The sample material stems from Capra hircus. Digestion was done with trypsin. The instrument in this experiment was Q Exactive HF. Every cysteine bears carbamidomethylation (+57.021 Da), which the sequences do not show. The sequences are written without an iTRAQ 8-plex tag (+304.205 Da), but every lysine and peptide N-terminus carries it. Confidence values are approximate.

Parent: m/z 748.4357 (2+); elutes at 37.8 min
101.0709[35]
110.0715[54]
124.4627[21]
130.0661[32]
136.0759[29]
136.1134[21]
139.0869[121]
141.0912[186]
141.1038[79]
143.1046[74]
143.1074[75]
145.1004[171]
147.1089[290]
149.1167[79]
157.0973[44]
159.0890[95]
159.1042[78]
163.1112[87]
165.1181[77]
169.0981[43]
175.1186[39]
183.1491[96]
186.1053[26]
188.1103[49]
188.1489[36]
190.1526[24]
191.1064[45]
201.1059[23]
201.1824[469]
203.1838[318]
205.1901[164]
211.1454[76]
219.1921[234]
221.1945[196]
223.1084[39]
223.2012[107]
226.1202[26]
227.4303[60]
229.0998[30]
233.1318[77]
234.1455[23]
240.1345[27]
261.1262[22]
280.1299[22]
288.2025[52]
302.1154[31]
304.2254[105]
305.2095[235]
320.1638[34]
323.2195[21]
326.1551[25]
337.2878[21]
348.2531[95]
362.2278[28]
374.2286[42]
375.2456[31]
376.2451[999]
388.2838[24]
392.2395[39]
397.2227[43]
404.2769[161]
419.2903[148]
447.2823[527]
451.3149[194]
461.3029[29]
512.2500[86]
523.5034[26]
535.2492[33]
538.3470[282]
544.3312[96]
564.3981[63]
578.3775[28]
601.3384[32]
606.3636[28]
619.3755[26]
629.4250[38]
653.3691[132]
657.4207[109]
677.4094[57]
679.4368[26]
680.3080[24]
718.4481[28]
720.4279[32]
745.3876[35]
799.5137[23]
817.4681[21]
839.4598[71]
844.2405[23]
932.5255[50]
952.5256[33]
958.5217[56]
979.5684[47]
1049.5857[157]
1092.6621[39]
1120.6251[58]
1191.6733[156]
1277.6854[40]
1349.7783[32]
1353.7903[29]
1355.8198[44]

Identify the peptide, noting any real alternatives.
AAPLWDSK
Posterior probability: 0.99
Other possibilities: -

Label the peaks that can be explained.
imm W at 159.0890, whole tag at 305.2095, a1 at 348.2531, b1 at 376.2451, int. PLW at 397.2227, a2 at 419.2903, b2 at 447.2823, y1 at 451.3149, int. PLWD at 512.2500, y2 at 538.3470, b3 at 544.3312, a4 at 629.4250, y3 at 653.3691, b4 at 657.4207, y4 at 839.4598, y5 at 952.5256, b6 at 958.5217, y6 at 1049.5857, y7 at 1120.6251